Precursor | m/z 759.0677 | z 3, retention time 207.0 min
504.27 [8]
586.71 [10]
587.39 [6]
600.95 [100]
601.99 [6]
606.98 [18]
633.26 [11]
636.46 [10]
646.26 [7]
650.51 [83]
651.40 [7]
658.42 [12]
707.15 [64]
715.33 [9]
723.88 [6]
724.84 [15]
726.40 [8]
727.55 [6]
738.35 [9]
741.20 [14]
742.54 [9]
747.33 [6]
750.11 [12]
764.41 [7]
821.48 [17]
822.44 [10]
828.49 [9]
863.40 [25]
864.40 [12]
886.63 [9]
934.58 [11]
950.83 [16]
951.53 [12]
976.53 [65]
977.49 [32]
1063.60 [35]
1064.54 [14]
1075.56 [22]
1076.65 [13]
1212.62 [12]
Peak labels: y4 = 504.27, y5 = 633.26, y6 = 764.41, y7 = 863.40, y8 = 976.53, y9 = 1075.56, y10 = 1212.62, y10²⁺ = 606.98, b6 = 658.42, b7 = 821.48, b8 = 934.58, b9 = 1063.60, b10²⁺ = 600.95, b11²⁺ = 650.51, b12²⁺ = 707.15, b15²⁺ = 886.63, b16²⁺ = 950.83, b7 iso1 = 822.44, y7 iso1 = 864.40, y8 iso1 = 977.49, b9 iso1 = 1064.54, y9 iso1 = 1076.65
Best hit: (+229.16)-GGSGLGYLEHVLVMEEISR
P(correct): 99%
Calculated mass: 2274.1881 Da; Intensity explained: 79%; Protein's organism: Rattus norvegicus; Measured neutral mass: 2274.181 Da; Order not fixed by the main ion series: G1-G6, I17-R19

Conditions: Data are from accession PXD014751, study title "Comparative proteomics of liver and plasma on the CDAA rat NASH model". Sample origin: Rattus norvegicus. Sample conditions: strain: Han Wistar (RjHan:WI); time: 12 weeks on diet; diet: CDAA and CSAA animals mixed in one TMT plex. Proteins were cut into peptides with trypsin. Note that the data were acquired on Orbitrap Fusion Lumos with CID fragmentation. Expect fragment mass errors of up to 0.5 m/z.